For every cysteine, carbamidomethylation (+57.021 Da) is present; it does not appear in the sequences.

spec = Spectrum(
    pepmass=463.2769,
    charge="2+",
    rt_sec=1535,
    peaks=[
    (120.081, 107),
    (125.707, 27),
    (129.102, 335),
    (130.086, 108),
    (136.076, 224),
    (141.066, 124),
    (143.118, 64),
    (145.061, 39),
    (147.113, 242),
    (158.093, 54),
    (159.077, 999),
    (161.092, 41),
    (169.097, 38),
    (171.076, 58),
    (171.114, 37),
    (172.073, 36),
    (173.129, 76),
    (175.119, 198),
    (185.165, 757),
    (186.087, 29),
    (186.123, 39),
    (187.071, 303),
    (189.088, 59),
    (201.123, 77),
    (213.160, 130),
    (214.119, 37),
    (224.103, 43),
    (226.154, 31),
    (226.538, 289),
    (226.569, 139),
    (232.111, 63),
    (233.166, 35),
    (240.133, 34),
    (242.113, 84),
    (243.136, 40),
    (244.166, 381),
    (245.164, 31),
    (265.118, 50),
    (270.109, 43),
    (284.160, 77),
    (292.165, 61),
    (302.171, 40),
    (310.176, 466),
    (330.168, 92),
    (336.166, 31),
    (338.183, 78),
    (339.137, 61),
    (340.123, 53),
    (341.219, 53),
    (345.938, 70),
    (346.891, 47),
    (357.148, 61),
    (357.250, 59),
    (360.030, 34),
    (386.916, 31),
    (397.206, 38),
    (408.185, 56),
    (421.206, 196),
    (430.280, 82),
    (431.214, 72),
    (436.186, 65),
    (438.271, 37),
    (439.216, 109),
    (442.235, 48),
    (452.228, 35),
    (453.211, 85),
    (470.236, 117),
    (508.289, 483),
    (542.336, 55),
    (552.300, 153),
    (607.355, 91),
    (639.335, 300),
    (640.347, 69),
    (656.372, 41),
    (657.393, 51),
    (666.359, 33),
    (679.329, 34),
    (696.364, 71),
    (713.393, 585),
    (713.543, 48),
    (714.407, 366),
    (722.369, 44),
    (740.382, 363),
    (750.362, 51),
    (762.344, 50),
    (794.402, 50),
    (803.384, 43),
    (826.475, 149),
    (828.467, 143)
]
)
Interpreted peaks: y1-H2O = 129.102 | y1-NH3 = 130.086 | y1 = 147.113 | a2 = 185.165 | b2 = 213.160 | y2-H2O = 226.154 | y2 = 244.166 | y3 = 357.250 | y5 = 542.336 | y6 = 656.372 | y7-NH3 = 696.364 | y7 = 713.393 | y8 = 826.475
ID: VLGNGQLPK, high, 99%
Elemental formula: C41H72N12O12
Calculated monoisotopic mass: 924.5393 Da
Mass error: -0.0 ppm
Cleavages seen: 7 of 8
Measured neutral mass: 924.539 Da

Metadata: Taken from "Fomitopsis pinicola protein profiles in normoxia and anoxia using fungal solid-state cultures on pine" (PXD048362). The origin of the sample is Fomitopsis pinicola. Proteins were subjected to digestion with trypsin. Mass spectrometer used: Orbitrap Exploris 480.